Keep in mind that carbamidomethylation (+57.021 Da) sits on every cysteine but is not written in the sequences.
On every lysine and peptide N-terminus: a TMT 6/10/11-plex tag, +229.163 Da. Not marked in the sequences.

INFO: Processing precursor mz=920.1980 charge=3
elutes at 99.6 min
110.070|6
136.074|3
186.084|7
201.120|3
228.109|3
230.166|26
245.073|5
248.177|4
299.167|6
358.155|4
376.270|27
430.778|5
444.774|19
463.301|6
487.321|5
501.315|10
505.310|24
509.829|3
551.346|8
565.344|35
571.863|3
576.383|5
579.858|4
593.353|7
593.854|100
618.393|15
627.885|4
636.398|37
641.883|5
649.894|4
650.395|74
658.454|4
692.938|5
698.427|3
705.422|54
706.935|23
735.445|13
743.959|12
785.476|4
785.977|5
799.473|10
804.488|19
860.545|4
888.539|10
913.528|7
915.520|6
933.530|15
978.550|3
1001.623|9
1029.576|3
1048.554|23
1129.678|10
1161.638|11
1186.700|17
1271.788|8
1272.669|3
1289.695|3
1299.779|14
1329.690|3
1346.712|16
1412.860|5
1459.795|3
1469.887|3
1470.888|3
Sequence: AKTELQGLIGQLDEVSLEK - confident, 99%
Modifications: only the fixed ones; Molecular formula: C114[13C]12H215N26[15N]3O38; Calculated mass: 2757.6096 Da; Precursor mass error: -13.6 ppm; Cleavages seen: 16 of 18; From protein: BAG family molecular chaperone regulator 5 (Bag5, Q8CI32); Protein's organism: Mus musculus
Peak labels:
186.084: int QG
201.120: int SL
230.166: intact tag
245.073: int DE
299.167: int LQG
358.155: int LDE
376.270: y_1
444.774: b_4^2
501.315: b_5^2
505.310: y_2
565.344: b_6^2
593.854: b_7^2
618.393: y_3
641.883: b_8-NH3^2
650.395: b_8^2
658.454: b_2
698.427: b_9-NH3^2
705.422: y_4
706.935: b_9^2
735.445: b_10^2
799.473: b_11^2
804.488: y_5
860.545: a_4
888.539: b_4
913.528: b_13^2
915.520: y_6-H2O
933.530: y_6
1001.623: b_5
1048.554: y_7
1129.678: b_6
1161.638: y_8
1186.700: b_7
1271.788: a_8
1272.669: y_9-NH3
1289.695: y_9
1299.779: b_8
1329.690: y_10-NH3
1346.712: y_10
1412.860: b_9
1459.795: y_11
1469.887: b_10
1470.888: b_10 M+1

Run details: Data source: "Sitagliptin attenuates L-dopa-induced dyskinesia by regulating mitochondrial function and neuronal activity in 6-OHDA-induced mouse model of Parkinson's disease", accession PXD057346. Organism of origin: Mus musculus. The digesting enzyme was trypsin. Instrument = Orbitrap Exploris 240; fragmentation = HCD.